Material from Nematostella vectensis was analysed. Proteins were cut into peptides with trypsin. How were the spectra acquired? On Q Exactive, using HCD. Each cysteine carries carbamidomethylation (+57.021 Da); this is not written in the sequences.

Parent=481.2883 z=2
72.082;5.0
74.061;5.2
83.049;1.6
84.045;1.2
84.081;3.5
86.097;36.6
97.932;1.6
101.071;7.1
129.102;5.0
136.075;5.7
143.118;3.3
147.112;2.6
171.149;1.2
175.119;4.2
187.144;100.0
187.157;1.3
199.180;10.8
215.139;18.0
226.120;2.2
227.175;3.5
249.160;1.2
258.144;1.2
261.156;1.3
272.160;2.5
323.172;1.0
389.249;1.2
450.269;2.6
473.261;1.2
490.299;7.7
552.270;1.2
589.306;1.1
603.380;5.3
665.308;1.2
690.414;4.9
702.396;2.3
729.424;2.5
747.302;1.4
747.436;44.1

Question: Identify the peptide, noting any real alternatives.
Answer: TLGSLTLTR
Confidence: 0.99

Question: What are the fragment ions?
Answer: 74.061 [a1] | 86.097 [immonium L/I] | 175.119 [y1] | 187.144 [a2] | 215.139 [b2] | 258.144 [int. LGS] | 272.160 [b3] | 389.249 [y3] | 490.299 [y4] | 603.380 [y5] | 690.414 [y6] | 729.424 [y7-H2O] | 747.436 [y7]

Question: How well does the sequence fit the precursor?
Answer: m/z calculated: 481.2875. Resulting error: +1.7 ppm.

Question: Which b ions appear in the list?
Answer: b2 and b3.